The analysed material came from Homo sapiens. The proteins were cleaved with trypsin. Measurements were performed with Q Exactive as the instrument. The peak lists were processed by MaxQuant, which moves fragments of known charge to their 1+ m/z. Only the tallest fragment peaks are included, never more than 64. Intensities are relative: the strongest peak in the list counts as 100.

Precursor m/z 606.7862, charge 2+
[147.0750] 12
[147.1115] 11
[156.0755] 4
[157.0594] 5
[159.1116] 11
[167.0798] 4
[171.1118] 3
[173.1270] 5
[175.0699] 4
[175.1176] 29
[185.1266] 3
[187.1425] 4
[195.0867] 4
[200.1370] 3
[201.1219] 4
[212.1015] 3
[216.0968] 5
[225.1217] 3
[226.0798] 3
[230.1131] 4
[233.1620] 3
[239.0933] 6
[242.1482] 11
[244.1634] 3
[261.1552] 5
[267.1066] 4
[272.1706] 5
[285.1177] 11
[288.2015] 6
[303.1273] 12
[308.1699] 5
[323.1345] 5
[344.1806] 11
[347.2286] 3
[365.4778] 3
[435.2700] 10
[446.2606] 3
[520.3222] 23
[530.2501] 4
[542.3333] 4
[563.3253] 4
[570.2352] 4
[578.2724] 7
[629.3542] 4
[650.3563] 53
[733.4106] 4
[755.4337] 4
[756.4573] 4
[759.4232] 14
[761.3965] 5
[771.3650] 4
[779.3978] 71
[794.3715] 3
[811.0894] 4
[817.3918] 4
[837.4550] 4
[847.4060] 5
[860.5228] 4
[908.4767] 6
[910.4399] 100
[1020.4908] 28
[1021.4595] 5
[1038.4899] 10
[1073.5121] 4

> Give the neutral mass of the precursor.
Mass (neutral) 1211.558 Da, computed as (m/z − 1.00728) × 2.

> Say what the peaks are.
- 147.0750: a2
- 157.0594: b2-H2O
- 175.0699: b2
- 175.1176: y1
- 216.0968: internal SQ
- 233.1620: internal FL-CO
- 261.1552: internal FL
- 285.1177: b3-H2O
- 288.2015: y2
- 303.1273: b3
- 435.2700: y3
- 563.3253: y4
- 650.3563: y5
- 779.3978: y6
- 910.4399: y7
- 1020.4908: y8-H2O
- 1021.4595: y8-NH3
- 1038.4899: y8

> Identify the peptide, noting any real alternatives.
SSQMESQFLR, very strong

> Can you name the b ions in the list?
b2 and b3.

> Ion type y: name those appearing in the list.
y1, y2, y3, y4, y5, y6, y7 and y8.